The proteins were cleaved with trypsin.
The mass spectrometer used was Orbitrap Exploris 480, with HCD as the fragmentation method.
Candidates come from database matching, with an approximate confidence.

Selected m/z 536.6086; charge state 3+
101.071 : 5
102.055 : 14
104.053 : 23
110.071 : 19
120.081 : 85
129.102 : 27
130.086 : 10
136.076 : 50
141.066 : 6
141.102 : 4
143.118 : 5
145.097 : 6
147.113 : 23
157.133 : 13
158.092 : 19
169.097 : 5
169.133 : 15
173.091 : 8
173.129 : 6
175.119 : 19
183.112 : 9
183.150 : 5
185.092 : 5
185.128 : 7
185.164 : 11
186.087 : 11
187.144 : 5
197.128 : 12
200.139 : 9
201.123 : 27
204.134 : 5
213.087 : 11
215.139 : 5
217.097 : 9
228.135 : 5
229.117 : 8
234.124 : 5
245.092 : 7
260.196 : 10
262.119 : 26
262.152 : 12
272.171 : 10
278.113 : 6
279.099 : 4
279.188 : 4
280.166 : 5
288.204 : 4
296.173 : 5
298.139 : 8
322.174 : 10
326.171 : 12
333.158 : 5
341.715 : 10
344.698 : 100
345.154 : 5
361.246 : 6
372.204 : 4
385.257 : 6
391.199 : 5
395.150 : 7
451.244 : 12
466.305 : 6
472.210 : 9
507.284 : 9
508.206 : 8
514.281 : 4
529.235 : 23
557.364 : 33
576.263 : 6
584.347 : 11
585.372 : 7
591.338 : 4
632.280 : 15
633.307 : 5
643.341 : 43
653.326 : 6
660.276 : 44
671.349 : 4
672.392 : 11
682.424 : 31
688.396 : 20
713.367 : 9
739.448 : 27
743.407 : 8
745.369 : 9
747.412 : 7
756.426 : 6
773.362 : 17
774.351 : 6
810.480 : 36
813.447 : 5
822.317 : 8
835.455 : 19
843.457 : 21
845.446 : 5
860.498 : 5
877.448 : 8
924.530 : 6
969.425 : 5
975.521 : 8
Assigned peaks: 136.076 = Imm-Y | 660.276 = b6 | 557.364 = y5 | 129.102 = y1-H2O | 147.113 = y1 | 529.235 = b5 | 104.053 = Imm-M | 835.455 = y7 | 773.362 = b7 | 632.280 = a6 | 102.055 = Imm-E | 672.392 = y6 | 130.086 = y1-NH3 | 260.196 = y2 | 472.210 = b4 | 745.369 = a7 | 361.246 = y3 | 279.188 = y5^2
First choice: RAEN[+0.9840]GMIYDPVTIK
Conf.: probable
Not ruled out: n/a
Formula: C70H114N18O23S
Calculated mass: 1606.8025 Da
Precursor error: +0.9 ppm
Bonds covered: 9 of 13
Measured neutral mass: 1606.804 Da
Order taken from the database: R1-N4, P10-V11